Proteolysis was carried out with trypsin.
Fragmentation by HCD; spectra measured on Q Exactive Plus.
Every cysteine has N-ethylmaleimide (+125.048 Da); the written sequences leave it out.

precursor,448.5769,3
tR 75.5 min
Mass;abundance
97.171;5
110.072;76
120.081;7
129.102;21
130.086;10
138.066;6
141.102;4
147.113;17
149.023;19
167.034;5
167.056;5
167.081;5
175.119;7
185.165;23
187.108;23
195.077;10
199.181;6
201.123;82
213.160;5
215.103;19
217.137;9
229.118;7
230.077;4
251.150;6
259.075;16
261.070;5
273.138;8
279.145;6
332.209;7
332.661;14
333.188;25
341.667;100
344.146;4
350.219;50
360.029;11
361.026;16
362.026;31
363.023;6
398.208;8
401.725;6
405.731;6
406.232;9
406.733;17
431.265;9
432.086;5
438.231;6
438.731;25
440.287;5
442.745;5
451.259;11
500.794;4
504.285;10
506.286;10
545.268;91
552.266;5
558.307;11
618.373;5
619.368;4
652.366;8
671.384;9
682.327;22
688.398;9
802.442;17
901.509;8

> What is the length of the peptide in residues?
Peptide length = 13 residues.

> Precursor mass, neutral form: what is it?
In daltons, 1342.709, from (m/z − 1.00728) × 3.

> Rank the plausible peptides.
DIDVVNGAGKVEK (99%)

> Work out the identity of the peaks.
129.102  y1-H2O
130.086  y1-NH3
147.113  y1
201.123  a2
229.118  b2
344.146  b3
401.725  y8++
442.745  y9-NH3++
451.259  y9++
500.794  y10++
558.307  y11++
688.398  y7
802.442  y8
901.509  y9

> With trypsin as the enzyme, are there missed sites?
n = 1; after K10.